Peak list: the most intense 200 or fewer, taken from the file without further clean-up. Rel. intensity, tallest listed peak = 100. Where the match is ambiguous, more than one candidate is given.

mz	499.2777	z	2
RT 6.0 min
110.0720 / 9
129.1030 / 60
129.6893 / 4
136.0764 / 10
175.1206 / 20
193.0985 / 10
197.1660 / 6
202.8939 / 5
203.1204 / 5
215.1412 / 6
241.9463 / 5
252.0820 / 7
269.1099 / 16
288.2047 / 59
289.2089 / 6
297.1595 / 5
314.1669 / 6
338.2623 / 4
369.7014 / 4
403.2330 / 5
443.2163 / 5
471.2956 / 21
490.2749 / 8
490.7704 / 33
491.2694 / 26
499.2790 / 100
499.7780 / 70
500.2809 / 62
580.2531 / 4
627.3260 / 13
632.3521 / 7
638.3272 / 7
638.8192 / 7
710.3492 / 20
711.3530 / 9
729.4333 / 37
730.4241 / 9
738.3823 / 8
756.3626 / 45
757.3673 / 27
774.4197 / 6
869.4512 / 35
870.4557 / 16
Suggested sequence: KLESHDLR, 0.99
Modified residues: none | Chemical formula: C42H72N14O14 | Theoretical neutral mass: 996.5352 Da | Error: +5.6 ppm | Backbone bonds with an ion: 6 of 7 | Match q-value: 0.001 | Source protein: Flagellar brake protein (C3Y92_07925, A0A4P6HJ89) | Location: 101-108 | Order not fixed by the main ion series: S4-H5
Identified fragments:
499.2790  p^2
499.7780  p^2 13C
500.2809  p^2 13C2
288.2047  y2
756.3626  y6
869.4512  y7
490.7704  p-NH3^2
757.3673  y6 13C
491.2694  p-NH3^2 13C
175.1206  y1
710.3492  b6
870.4557  y7 13C
627.3260  y5
110.0720  imm. H
711.3530  b6 13C
490.2749  p-H2O^2
289.2089  y2 13C
314.1669  y5^2
403.2330  y3

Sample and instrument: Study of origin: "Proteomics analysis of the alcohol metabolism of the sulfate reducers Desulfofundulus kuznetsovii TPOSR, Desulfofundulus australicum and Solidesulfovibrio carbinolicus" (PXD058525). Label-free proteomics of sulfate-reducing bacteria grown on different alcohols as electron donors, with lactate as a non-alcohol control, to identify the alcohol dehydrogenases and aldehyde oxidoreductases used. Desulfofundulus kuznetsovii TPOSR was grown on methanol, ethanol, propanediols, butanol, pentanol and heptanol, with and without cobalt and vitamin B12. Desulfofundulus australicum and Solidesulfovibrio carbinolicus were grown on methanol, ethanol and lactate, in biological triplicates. Experimental condition: material: cells; genotype: wild type; treatment: electron donor: ethanol; dose: 20 mM; medium: sulfate basal medium with cobalt and vitamin B12; time: mid-exponential phase. The digesting enzyme was trypsin. The mass spectrometer used was Orbitrap Exploris 480, with HCD as the fragmentation method.